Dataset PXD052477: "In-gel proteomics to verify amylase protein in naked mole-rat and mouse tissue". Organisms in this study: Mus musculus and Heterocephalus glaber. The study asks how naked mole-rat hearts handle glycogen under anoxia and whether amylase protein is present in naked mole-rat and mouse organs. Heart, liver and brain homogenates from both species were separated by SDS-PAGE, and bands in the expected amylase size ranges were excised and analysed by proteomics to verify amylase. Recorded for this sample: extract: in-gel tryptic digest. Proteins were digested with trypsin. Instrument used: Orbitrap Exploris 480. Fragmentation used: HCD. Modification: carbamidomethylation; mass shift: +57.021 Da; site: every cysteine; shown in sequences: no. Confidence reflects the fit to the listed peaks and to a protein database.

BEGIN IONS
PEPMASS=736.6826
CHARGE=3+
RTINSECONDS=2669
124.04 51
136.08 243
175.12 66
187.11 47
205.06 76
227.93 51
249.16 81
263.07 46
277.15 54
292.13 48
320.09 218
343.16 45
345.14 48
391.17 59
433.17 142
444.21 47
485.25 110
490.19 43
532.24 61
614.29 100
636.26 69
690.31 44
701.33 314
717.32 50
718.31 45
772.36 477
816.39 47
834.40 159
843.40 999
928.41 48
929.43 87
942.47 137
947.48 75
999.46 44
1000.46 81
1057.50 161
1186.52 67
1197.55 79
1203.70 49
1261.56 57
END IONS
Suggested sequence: AGYTDQVVIGM(+15.99)DVAASEFYR
How sure: firm
Modified residues: oxidation on M11
Chemical formula: C97H146N24O33S
Bonds covered: 12 of 19
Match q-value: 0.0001
Protein match: Alpha-enolase (Eno1, P17182)
Position in protein: 234-253
Neutral mass: 2207.026 Da
Residues the ladder does not order: A1-Y3, T4-Q6, G10-M11, F18-Y19
Peak identities:
| m/z | ion |
|---|---|
| 136.08 | imm(Y) |
| 175.12 | y1 |
| 205.06 | int(GM(+15.99)) |
| 263.07 | int(M(+15.99)D) |
| 292.13 | b3 |
| 320.09 | int(GM(+15.99)D) |
| 343.16 | int(DQV) |
| 345.14 | int(TDQ) |
| 433.17 | int(IGM(+15.99)D) |
| 444.21 | int(TDQV) |
| 485.25 | y3 |
| 490.19 | b5-H2O |
| 614.29 | y4 |
| 636.26 | b6 |
| 701.33 | y5 |
| 717.32 | b7-H2O |
| 772.36 | y6 |
| 816.39 | b8-H2O |
| 834.40 | b8 |
| 843.40 | y7 |
| 942.47 | y8 |
| 947.48 | b9 |
| 1057.50 | y9 |
| 1186.52 | y10-H2O |
| 1197.55 | y11-CH4SO |
| 1261.56 | y11 |